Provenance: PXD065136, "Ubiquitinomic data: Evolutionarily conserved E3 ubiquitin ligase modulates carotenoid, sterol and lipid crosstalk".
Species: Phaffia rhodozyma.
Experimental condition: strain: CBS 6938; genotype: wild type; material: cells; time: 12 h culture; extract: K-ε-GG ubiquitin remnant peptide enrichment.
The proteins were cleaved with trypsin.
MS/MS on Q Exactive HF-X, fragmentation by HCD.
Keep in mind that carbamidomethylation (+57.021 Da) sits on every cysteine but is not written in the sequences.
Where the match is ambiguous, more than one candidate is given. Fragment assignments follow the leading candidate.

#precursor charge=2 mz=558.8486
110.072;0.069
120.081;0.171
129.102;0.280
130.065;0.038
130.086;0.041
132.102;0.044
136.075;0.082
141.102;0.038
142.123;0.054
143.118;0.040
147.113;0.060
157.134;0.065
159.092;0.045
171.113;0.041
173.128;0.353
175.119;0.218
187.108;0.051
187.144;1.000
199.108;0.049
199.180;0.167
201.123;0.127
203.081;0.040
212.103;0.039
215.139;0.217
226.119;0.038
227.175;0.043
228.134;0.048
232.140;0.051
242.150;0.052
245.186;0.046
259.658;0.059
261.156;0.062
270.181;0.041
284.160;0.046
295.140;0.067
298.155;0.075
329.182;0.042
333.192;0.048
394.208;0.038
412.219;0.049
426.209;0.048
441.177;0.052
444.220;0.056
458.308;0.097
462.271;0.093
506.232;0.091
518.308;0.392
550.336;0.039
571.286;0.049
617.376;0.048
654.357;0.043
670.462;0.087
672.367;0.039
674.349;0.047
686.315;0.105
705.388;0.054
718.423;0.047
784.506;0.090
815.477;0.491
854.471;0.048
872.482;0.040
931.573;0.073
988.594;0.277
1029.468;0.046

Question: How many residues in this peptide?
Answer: Length: 10 residues.

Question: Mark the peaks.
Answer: 120.081 [F immonium], 175.119 [y1], 232.140 [y2], 333.192 [b3], 458.308 [y4], 550.336 [precursor-NH3^2], 670.462 [y6], 784.506 [y7], 931.573 [y8], 988.594 [y9]

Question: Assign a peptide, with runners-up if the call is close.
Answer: KGFNIVLIGR
Estimated confidence: 0.99

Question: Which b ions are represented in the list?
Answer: b3.